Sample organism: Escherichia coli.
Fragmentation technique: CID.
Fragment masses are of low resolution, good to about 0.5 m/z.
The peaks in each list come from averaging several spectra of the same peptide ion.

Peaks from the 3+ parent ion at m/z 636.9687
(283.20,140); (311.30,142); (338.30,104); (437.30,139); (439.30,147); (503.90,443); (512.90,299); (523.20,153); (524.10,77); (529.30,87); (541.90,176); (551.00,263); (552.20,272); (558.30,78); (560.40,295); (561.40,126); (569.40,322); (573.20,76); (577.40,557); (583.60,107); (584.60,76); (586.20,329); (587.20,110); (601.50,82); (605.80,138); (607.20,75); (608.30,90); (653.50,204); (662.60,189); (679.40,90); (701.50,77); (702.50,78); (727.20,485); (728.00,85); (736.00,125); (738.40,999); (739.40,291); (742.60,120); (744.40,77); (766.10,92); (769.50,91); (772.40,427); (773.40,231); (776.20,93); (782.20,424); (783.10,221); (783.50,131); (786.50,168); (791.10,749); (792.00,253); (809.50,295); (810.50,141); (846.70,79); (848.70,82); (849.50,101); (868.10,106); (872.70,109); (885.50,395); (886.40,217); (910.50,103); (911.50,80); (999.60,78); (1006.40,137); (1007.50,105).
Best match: FYQFWINTADADVYR, confident
Modified residues: none; Theoretical neutral mass: 1907.8842 Da; Matched intensity: 64%; Bonds covered: 12 of 14; Protein: Tyrosine--tRNA ligase (tyrS, P0AGJ9)
Peak annotations: 283.20 a2 | 311.30 b2 | 338.30 y2 | 437.30 y3 | 439.30 b3 | 503.90 y9-H2O 2+ | 512.90 y9 2+ | 541.90 b8-H2O 2+ | 551.00 b8 2+ | 552.20 y4 | 558.30 a4 | 569.40 y10 2+ | 577.40 b9-H2O 2+ | 586.20 b9 2+ or b4 | 662.60 y11 2+ | 679.40 b11 2+ | 736.00 y12 2+ | 738.40 y6 | 739.40 y6 iso1 | 744.40 a5 | 772.40 b5 | 773.40 b5 iso1 | 786.50 b13 2+ | 791.10 y13-H2O 2+ | 809.50 y7 | 810.50 y7 iso1 | 868.10 b14 2+ | 885.50 b6 | 886.40 b6 iso1 | 910.50 y8 | 999.60 b7